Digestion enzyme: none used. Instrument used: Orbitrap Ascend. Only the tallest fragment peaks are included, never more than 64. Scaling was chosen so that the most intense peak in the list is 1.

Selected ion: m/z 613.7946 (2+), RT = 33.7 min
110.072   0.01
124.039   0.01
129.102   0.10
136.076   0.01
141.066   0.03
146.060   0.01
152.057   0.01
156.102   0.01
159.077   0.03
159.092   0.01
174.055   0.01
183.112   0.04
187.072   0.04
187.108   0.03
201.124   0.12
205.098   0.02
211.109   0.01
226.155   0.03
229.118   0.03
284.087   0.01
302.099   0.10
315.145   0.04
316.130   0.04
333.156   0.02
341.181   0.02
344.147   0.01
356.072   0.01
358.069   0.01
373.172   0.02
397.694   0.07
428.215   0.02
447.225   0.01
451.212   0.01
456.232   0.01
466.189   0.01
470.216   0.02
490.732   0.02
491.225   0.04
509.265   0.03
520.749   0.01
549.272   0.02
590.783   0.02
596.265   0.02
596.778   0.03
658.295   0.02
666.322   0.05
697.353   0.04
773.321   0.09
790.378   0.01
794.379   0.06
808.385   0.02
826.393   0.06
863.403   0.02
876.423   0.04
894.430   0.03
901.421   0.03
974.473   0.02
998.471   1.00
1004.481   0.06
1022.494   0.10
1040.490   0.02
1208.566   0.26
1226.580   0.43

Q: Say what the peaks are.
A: 110.07 (imm H); 159.09 (imm W); 201.12 (a2); 205.10 (y1); 211.11 (b2-H2O); 226.16 (int. PK); 229.12 (b2); 315.15 (y2-H2O); 316.13 (y2-NH3); 333.16 (y2); 341.18 (int. PKD); 428.22 (int. PKDS); 451.21 (y7^2); 470.22 (y3); 490.73 (y8-H2O^2); 491.23 (y8-NH3^2); 549.27 (y9^2); 658.30 (y5); 666.32 (int. PKDSTH); 773.32 (y6); 876.42 (b8-H2O); 894.43 (b8); 901.42 (y7); 998.47 (y8); 1004.48 (b9-H2O); 1022.49 (b9); 1226.58 (precursor)

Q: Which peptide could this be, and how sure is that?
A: {"EVPKDSTHQW": "firm"}

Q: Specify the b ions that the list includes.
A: b2, b8 and b9.

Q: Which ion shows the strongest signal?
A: Ion: y8. m/z: 998.471. Corresponds to the last 8 residues (PKDSTHQW), charge 1+.

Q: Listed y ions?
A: y1, y2, y3, y5, y6, y7, y8 and y9.

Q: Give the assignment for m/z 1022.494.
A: For m/z 1022.494, the assignment is b9: the first 9 residues (EVPKDSTHQ), charge 1+.